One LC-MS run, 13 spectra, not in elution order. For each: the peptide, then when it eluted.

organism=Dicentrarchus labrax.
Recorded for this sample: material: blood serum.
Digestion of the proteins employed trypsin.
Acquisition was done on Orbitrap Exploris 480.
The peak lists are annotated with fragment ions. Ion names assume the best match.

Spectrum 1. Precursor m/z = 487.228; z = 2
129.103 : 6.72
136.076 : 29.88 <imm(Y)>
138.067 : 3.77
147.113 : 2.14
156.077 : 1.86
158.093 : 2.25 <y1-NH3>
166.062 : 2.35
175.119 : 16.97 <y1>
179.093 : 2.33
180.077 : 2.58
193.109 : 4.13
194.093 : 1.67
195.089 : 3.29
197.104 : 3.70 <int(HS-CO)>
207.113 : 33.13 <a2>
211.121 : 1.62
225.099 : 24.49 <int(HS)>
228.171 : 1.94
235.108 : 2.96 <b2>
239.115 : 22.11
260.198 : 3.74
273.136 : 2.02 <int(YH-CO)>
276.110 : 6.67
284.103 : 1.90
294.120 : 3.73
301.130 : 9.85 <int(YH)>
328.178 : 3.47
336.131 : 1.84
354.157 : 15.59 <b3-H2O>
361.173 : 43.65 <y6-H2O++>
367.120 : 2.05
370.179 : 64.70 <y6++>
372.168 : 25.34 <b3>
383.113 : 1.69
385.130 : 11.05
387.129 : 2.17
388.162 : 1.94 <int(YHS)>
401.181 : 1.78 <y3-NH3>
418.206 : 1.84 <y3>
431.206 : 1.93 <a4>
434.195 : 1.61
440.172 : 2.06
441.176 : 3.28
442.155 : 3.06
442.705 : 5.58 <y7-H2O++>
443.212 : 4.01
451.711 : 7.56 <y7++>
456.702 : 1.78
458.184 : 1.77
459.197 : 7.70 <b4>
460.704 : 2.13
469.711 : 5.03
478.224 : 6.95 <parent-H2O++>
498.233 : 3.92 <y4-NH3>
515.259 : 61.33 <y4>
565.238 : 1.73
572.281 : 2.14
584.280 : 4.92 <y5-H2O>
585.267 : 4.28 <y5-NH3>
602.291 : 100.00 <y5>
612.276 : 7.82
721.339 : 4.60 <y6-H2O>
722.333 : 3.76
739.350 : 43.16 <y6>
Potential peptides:
- AYHSPNER [0.99]
Recorded at 12.9 min

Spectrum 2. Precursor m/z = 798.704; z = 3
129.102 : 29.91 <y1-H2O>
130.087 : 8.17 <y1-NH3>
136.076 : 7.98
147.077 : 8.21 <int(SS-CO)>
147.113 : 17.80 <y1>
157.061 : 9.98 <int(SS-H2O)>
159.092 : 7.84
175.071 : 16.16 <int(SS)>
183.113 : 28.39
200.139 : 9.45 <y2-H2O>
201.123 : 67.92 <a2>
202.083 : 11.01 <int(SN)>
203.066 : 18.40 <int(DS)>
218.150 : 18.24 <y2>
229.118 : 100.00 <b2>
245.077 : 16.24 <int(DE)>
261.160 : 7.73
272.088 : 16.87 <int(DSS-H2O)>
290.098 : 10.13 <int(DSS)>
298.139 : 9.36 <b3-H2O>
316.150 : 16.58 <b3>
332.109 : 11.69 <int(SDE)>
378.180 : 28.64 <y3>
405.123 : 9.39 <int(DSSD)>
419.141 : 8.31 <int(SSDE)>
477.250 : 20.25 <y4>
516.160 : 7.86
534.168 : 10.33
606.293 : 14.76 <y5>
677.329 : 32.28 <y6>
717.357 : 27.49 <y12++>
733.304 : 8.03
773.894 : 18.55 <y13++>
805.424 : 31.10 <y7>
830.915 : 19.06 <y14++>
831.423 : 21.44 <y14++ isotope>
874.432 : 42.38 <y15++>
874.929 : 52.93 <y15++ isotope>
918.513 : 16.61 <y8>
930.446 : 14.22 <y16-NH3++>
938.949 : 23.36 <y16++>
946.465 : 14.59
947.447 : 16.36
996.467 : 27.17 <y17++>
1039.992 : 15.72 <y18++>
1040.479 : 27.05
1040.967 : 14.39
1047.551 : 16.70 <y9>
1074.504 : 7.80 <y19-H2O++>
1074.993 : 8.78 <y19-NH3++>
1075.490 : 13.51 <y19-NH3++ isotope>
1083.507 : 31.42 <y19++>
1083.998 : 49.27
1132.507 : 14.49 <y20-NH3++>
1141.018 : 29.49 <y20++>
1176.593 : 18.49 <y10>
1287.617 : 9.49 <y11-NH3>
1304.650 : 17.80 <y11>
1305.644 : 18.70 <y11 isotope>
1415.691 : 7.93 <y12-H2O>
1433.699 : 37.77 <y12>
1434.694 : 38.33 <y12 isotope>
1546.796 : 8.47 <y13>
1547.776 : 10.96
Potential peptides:
- IDSSDESNIEQEEIKAEVC[+57.0215]AK [0.99]
Recorded at 55.3 min

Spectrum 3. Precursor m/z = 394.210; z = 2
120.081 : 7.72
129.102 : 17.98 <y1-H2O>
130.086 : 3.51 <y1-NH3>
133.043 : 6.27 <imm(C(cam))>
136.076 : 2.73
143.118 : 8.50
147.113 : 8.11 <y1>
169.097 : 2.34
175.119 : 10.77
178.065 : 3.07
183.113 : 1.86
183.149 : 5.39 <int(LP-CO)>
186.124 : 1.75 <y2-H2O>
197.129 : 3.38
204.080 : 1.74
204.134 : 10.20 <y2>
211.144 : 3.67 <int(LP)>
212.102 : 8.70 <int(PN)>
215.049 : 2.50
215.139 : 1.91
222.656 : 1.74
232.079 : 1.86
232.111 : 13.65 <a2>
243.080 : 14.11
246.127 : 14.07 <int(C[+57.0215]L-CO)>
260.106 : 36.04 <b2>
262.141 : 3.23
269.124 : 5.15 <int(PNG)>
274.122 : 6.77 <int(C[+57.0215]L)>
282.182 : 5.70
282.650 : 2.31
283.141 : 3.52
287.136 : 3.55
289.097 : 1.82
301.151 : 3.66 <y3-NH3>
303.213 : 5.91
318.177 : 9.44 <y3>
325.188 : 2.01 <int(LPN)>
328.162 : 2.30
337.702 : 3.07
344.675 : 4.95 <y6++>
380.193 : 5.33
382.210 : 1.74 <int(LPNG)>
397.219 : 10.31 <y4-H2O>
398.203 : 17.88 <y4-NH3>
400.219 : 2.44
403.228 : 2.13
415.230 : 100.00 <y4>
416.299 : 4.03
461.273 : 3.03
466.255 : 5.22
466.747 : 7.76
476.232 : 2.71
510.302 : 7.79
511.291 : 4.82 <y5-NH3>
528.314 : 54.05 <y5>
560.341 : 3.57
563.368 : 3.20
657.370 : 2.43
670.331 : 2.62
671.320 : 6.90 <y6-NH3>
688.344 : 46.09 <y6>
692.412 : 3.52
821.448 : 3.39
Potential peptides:
- VC[+57.0215]LPNGK [0.99]
Likely co-fragmented peptide: AC[+57.0215]QEEFIKR [z=3] - 175.119 = y1 | 303.213 = y2 | 416.299 = y3 | 563.368 = y4 | 692.412 = y5 | 821.448 = y6
Recorded at 22.6 min

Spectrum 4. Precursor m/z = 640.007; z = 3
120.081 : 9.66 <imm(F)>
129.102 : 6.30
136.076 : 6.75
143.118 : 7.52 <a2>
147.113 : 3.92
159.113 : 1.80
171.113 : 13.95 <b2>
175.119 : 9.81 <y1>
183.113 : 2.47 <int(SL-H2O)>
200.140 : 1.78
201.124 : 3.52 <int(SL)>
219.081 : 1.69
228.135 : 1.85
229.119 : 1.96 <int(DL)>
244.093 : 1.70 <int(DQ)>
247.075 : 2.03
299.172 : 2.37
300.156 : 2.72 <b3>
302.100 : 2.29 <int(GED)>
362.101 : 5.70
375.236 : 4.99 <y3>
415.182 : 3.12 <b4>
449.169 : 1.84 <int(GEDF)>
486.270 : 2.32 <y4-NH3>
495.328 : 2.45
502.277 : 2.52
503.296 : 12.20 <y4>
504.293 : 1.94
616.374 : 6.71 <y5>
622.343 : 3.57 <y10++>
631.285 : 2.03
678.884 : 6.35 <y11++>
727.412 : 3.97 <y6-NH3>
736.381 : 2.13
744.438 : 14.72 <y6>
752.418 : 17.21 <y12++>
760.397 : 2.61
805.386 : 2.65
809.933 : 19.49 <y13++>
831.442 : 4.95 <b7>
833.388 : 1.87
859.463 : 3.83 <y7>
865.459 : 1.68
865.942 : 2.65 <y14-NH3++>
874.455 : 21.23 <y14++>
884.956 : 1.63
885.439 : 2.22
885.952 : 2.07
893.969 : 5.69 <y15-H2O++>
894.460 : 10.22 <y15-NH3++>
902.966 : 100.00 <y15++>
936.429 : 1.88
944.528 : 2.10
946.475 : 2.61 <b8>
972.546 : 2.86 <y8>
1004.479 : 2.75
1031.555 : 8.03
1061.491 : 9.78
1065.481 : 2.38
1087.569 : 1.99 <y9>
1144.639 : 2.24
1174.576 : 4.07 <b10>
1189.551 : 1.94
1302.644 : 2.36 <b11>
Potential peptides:
- IGEDFIRDLDQLQSLR [0.99]
Likely co-fragmented peptide: MDDLAGGLISLSELHAFK [z=3] - 147.113 = y1 | 247.075 = b2 | 362.101 = b3 | 502.277 = y4 | 944.528 = y8 | 1031.555 = y9 | 1144.639 = y10
Recorded at 93.6 min

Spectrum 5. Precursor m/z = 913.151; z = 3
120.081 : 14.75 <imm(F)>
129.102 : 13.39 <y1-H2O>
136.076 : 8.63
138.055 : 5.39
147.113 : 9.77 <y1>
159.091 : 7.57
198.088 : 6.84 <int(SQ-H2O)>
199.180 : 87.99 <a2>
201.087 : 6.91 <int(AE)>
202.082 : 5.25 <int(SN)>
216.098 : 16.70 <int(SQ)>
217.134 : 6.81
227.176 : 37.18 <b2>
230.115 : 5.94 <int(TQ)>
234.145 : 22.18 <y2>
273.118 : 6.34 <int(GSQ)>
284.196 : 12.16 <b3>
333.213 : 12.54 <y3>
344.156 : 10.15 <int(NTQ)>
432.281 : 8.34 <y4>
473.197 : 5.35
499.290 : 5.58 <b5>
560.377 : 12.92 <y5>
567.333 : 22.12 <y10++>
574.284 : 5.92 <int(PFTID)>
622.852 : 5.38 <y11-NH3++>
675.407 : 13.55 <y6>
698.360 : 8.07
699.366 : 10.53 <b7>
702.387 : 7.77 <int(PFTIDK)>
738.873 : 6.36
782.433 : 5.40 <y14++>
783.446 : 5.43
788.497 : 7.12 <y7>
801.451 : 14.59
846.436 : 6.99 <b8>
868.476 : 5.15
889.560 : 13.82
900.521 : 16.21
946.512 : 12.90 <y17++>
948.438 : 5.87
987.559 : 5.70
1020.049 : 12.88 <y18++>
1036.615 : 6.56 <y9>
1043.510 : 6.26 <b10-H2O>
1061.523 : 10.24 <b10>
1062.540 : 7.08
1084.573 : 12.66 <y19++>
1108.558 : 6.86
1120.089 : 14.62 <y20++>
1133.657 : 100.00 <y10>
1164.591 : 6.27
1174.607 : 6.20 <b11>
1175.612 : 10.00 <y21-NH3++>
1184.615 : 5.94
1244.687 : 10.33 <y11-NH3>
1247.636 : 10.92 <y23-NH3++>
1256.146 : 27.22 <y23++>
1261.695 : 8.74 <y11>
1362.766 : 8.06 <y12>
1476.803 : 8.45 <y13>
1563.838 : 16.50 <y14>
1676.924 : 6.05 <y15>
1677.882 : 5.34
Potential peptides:
- LLGSQAEFSQLSNTQPFTIDKVVSK [0.99]
Recorded at 79.7 min

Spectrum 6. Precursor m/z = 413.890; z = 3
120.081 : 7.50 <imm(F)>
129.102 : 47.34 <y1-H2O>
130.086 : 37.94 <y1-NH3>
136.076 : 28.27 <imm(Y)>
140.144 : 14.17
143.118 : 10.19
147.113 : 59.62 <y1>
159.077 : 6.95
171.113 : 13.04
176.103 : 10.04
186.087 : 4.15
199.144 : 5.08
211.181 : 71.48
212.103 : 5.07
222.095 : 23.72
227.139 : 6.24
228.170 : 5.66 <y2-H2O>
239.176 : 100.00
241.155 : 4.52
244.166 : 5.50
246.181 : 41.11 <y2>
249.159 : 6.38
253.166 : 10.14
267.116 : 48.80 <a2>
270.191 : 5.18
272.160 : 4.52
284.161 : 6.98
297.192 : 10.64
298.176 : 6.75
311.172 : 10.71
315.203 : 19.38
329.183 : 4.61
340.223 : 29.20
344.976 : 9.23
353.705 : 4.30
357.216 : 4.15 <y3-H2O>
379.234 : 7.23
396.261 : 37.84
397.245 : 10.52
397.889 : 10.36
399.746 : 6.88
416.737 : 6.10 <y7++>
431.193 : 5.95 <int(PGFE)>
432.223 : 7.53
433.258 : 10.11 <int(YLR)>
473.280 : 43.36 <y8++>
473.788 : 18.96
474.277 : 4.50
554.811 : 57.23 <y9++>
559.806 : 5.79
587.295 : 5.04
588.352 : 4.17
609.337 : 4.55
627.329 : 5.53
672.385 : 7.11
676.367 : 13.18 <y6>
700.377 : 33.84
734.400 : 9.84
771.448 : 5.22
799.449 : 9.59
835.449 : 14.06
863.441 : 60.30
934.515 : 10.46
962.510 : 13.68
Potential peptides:
- MYLRPGFEVK [0.99]
Recorded at 42.7 min

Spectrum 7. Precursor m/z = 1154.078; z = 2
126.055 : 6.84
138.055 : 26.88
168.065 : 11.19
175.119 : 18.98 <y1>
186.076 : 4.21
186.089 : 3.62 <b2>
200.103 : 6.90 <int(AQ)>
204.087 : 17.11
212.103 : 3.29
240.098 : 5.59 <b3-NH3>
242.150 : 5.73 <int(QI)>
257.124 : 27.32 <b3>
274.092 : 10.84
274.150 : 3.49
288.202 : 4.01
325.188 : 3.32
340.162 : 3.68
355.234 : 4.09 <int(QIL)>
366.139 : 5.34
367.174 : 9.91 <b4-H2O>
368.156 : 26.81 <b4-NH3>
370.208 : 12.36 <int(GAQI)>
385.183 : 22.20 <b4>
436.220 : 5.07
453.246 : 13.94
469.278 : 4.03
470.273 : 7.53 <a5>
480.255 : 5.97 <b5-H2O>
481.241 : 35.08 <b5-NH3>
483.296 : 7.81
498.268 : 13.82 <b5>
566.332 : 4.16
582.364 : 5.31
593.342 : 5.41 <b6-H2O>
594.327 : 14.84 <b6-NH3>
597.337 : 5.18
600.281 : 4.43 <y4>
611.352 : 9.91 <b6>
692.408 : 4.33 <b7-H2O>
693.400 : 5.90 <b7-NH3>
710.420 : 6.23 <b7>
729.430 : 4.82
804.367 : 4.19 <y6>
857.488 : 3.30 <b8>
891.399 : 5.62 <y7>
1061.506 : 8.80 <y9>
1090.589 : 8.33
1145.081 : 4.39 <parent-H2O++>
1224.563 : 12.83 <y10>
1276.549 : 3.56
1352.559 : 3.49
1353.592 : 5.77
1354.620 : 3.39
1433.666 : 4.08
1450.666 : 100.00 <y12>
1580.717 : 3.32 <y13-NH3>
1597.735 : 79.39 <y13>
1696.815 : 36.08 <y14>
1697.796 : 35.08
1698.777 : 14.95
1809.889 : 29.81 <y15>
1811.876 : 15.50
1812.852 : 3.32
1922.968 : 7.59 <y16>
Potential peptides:
- QGAQILVFPEYGLSGFYFDR [0.99]
Recorded at 99.2 min

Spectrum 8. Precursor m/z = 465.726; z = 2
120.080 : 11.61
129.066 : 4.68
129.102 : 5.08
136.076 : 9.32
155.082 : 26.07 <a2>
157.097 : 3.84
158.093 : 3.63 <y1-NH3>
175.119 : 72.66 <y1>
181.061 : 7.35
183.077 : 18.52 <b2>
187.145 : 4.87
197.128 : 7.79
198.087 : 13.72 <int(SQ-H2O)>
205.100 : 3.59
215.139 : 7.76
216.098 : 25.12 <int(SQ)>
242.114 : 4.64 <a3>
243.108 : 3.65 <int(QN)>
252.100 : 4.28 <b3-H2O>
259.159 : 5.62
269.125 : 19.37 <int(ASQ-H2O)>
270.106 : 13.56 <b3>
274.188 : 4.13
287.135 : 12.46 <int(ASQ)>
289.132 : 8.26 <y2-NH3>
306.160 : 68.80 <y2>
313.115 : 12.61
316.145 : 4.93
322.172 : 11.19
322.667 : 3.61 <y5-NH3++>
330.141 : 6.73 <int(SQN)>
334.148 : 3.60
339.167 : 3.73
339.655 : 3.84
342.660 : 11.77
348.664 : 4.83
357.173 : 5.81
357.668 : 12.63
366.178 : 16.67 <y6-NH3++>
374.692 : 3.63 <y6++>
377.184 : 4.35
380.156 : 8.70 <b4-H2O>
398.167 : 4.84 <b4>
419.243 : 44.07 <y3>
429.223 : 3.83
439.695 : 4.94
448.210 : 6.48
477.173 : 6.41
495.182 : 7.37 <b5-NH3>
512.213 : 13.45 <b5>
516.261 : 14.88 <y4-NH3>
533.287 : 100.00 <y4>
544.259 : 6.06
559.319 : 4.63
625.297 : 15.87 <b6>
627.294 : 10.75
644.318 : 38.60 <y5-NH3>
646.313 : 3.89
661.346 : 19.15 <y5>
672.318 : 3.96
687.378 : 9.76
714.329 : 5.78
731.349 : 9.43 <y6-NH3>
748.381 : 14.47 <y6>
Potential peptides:
- [-17.0265]-QASQNLMR [0.99]
Recorded at 36.6 min

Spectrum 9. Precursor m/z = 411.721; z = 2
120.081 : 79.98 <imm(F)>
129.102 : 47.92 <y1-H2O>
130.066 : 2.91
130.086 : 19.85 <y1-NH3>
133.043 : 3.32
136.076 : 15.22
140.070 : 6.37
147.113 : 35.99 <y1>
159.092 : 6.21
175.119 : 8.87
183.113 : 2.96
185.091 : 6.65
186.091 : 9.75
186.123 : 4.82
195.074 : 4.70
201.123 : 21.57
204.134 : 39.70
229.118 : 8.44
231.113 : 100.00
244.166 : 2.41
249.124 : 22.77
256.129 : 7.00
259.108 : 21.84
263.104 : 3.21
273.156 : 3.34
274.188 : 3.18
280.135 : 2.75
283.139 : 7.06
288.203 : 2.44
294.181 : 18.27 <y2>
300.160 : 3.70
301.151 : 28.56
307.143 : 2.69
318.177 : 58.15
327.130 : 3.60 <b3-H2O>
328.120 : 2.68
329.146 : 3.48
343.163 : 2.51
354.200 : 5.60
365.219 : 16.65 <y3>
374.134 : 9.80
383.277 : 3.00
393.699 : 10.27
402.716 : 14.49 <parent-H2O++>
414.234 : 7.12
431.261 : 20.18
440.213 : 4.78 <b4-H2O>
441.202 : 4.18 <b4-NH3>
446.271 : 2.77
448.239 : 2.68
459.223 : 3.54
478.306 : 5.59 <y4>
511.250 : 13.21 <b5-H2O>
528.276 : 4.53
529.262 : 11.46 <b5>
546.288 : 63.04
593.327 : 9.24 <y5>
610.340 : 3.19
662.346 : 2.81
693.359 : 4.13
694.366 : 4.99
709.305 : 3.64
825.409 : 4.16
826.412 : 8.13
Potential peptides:
- QTDLAFK [0.99]
Recorded at 30.6 min

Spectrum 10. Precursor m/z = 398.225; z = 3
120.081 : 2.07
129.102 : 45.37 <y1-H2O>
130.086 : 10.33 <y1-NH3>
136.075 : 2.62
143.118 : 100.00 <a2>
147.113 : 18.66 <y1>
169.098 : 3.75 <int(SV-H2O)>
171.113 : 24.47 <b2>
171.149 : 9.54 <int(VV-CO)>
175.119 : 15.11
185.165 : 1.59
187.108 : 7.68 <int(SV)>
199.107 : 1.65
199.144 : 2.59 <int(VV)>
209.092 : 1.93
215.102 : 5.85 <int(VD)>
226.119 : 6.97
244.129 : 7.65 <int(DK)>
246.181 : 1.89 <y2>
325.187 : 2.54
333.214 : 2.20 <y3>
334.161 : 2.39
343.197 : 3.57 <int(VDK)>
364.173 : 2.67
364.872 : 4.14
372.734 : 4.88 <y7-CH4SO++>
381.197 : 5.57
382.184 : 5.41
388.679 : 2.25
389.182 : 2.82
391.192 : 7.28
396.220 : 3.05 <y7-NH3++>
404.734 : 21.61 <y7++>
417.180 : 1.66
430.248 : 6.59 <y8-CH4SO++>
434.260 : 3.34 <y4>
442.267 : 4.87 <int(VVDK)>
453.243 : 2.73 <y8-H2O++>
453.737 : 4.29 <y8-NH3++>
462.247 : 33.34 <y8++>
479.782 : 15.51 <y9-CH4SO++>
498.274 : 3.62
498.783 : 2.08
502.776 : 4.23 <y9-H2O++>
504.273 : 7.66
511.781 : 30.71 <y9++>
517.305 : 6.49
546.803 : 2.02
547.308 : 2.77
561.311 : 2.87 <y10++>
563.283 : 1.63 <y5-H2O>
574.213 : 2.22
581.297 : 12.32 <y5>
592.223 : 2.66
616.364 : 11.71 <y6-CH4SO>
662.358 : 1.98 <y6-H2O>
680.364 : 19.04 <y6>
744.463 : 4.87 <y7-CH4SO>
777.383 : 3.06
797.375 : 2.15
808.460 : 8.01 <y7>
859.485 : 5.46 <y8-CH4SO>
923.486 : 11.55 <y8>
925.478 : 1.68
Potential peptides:
- AVVDKVM[+15.9949]TSVK [0.99]
Recorded at 22.2 min

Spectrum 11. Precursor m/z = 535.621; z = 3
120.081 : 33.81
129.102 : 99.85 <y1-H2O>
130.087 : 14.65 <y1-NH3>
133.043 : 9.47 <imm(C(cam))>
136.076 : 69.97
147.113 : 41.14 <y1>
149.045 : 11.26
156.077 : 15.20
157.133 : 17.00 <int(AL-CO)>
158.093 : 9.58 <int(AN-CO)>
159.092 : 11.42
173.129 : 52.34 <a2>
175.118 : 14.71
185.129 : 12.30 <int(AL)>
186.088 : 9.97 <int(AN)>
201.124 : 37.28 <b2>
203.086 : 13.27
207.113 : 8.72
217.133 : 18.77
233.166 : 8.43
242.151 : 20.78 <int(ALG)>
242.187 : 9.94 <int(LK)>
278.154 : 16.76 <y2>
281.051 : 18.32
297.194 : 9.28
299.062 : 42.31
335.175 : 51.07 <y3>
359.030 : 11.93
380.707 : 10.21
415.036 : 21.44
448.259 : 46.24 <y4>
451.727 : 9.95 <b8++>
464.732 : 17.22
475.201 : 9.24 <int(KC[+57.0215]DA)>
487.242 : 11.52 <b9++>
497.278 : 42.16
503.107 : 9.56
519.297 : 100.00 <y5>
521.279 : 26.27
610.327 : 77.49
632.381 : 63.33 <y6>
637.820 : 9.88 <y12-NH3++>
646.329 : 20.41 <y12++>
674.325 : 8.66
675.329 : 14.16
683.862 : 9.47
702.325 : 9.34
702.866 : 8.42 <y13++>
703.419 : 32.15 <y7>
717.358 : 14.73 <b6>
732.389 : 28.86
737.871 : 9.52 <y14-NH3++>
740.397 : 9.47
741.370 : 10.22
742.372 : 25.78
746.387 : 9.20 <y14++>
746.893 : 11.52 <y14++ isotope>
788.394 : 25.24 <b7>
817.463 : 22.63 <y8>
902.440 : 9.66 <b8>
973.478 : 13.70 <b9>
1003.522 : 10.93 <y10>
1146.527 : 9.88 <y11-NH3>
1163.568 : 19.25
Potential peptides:
- LSLKC[+57.0215]DANALALGMK [0.99]
Recorded at 56.9 min

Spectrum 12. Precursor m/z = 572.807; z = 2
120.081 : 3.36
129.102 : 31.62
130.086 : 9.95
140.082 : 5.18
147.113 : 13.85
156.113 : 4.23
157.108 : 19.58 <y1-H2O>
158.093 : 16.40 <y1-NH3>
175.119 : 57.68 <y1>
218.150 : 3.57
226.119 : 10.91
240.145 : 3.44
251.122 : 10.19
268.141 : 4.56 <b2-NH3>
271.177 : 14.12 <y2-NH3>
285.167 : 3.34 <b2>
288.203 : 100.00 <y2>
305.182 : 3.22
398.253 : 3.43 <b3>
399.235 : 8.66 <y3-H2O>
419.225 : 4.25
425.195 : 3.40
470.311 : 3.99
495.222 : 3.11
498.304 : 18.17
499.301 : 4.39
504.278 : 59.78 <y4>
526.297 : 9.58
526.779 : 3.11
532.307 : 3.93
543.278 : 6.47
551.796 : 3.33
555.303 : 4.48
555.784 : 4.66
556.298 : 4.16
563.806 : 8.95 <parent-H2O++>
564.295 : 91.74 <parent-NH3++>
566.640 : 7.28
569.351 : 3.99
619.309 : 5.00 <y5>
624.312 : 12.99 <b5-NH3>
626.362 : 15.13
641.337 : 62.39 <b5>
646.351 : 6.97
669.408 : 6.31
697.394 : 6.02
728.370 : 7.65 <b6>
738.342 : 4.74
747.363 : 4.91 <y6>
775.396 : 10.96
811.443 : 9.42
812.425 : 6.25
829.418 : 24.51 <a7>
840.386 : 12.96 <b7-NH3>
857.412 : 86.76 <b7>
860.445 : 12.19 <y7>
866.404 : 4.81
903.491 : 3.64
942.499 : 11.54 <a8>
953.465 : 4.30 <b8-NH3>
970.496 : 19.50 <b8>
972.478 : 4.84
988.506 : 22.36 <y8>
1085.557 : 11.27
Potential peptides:
- RQLQDSELR [0.99]
Likely co-fragmented peptide: RELVQANKENLNSAK [z=3] - 147.113 = y1 | 218.150 = y2 | 305.182 = y3 | 419.225 = y4 | 498.304 = b4 | 532.307 = y5 | 626.362 = b5 | 646.351 = y6 | 697.394 = b6 | 775.396 = y7 | 811.443 = b7 | 903.491 = y8
Recorded at 18.6 min

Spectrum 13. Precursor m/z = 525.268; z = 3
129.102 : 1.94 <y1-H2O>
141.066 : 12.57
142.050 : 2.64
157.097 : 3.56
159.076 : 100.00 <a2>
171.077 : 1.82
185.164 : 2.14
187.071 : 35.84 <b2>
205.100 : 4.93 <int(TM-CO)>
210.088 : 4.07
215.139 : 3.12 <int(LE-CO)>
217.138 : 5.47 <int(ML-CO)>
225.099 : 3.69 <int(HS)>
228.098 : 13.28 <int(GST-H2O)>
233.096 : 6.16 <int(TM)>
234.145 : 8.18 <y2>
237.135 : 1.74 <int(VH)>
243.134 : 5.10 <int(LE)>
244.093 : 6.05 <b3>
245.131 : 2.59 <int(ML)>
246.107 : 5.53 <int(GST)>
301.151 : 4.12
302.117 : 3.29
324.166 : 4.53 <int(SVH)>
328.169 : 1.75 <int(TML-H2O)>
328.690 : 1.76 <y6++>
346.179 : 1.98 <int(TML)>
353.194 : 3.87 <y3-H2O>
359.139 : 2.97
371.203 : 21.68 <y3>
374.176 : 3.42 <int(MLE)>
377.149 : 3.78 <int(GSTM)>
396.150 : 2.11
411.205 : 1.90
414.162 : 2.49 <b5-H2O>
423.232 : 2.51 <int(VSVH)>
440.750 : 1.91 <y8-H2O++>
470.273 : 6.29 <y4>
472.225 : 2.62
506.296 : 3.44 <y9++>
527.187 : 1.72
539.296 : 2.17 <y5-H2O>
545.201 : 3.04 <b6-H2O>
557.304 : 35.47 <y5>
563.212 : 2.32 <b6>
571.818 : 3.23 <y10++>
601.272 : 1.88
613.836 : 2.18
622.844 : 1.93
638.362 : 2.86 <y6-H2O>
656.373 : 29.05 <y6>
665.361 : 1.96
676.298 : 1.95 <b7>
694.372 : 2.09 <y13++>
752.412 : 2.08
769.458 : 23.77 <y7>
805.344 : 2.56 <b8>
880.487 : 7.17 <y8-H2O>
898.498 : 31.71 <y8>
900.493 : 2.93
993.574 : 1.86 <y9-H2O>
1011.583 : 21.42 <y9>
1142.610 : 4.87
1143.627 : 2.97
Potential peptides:
- DAGSTMLELVSVHSK [0.99]
Recorded at 69.2 min